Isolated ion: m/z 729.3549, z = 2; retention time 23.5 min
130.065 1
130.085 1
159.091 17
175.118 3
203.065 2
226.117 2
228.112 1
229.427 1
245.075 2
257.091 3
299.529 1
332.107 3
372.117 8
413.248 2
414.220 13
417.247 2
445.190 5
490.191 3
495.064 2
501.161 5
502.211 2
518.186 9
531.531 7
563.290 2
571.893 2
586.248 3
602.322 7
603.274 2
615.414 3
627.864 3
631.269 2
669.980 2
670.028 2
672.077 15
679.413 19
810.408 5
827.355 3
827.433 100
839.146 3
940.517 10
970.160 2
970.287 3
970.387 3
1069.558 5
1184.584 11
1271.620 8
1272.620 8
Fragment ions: 159.091 (immonium W), 175.118 (y1), 203.065 (int SD), 226.117 (int PQ), 245.075 (int DE), 332.107 (int SDE), 414.220 (y7²⁺), 417.247 (y3), 445.190 (int SDEL), 490.191 (a4), 518.186 (b4), 602.322 (y5), 603.274 (a5), 631.269 (b5), 810.408 (y7-NH3), 827.433 (y7), 940.517 (y8), 1069.558 (y9), 1184.584 (y10), 1271.620 (y11), 1272.620 (y11 isotope)
Match: WSDELPQGQIER - 99%
Modifications: none | Elemental formula: C63H96N18O22 | Theoretical neutral mass: 1456.6947 Da | Species: Spironucleus salmonicida

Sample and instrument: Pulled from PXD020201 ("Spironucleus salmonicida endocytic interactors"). Taxonomy: Spironucleus salmonicida. Enzyme used for proteolysis: trypsin. Measurements were performed with Orbitrap Fusion Lumos as the instrument.